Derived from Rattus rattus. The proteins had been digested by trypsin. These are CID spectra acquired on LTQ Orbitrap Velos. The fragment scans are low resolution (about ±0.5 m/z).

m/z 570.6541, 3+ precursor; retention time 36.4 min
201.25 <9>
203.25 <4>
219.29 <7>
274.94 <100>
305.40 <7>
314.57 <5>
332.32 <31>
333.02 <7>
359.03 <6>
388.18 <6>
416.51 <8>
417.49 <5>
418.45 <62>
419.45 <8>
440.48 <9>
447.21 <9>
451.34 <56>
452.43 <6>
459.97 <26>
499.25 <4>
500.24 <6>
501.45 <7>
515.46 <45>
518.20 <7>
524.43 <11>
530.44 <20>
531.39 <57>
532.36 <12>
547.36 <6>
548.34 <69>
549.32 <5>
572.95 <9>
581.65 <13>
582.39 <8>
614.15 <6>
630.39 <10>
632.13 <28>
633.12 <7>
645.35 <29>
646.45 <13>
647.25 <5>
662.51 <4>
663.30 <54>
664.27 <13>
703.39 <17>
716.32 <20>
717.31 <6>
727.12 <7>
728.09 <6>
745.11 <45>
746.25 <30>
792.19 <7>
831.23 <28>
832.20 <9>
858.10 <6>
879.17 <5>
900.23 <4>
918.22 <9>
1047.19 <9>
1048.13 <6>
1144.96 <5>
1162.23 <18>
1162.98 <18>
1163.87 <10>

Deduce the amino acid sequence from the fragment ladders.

The neutral mass calculated from the precursor m/z 570.6541 and charge 3+ is 1708.940 Da.

Here is the y series, read from the C-terminus and starting from water plus a proton (19.018):
y1 451.34: +432.32 = K(+304.21)
y2 548.34: +97.00 = P
y3 663.30: +114.96 = D
Whole peptide (MH+) minus the last y ion: 1046.65 = a stretch of undetermined residues

b series, read from the N-terminus, beginning at a proton (1.007):
b1 418.45: +417.44 = L/I with the terminal +304.21
b2 531.39: +112.94 = L/I
b3 645.35: +113.96 = N
b4 716.32: +70.97 = A
b5 831.23: +114.91 = D

Given the precursor mass, the b ion at 831.23 and the y ion at 663.30 break bonds that are 216.43 apart: a gap that fits D + T, or E + S (order open)

These singly charged ions give only part of the sequence: [iTRAQ8plex]-LLNAD(216.43 Da)DPK[iTRAQ8plex]. Leu and Ile weigh the same, so both are written L.

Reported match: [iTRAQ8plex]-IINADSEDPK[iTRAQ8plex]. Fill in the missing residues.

216.43 = SE (calculated 216.075)
The peptide's calculated mass is 1708.946 Da.

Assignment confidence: 99%
Matched peaks:
274.94,y2^2+
332.32,y3^2+
416.51,b5^2+
418.45,b1
419.45,b1 isotope
440.48,y5^2+
451.34,y1
452.43,y1 isotope
459.97,b6^2+
515.46,b7-H2O^2+
524.43,b7^2+ or y7-H2O^2+
530.44,y2-H2O
531.39,b2
532.36,b2 isotope
548.34,y2
549.32,y2 isotope
572.95,b8-H2O^2+
630.39,b9^2+
645.35,b3
646.45,b3 isotope
663.30,y3
664.27,y3 isotope
716.32,b4
717.31,b4 isotope
831.23,b5
832.20,b5 isotope